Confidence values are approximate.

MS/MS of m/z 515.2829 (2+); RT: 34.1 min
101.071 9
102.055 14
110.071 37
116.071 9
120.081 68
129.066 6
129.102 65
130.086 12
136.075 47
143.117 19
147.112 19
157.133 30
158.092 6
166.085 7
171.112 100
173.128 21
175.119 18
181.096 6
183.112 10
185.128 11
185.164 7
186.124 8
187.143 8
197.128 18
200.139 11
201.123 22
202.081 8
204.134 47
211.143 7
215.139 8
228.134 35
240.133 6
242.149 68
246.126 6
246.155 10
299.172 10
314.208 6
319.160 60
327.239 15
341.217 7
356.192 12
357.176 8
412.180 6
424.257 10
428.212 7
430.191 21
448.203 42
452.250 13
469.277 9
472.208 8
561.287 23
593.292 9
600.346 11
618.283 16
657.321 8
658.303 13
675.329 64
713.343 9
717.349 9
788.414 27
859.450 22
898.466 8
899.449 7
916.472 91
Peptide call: IGAINIEN(+0.98)GK
Confidence in the match: almost certain
Modified residues: deamidation on N8
Elemental formula: C44H76N12O16
Mass error: +1.0 ppm
Share of listed intensity explained: 67%
Cleavages seen: 9 of 9
Organism: Homo sapiens
Measured neutral mass: 1028.551 Da
Residues the ladder does not order: none
Peak labels:
internal GA-CO	101.071
imm E	102.055
internal GA	129.066
y1-H2O	129.102
y1-NH3	130.086
a2	143.117
y1	147.112
internal AI-CO	157.133
b2	171.112
internal AI	185.128
y2-H2O	186.124
internal IN-CO	200.139
y2	204.134
internal IN	228.134
b3	242.149
internal AIN	299.172
y3	319.160
internal INI	341.217
internal GAIN	356.192
internal NIE	357.176
y4-H2O	430.191
y4	448.203
b5-NH3	452.250
b5	469.277
y5	561.287
y6-H2O	657.321
y6-NH3	658.303
y6	675.329
y7	788.414
y8	859.450
y9-H2O	898.466
y9-NH3	899.449
y9	916.472

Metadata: The sample originates from Homo sapiens. Conditions of this sample: material: ejaculated spermatozoa. Fragmented by HCD.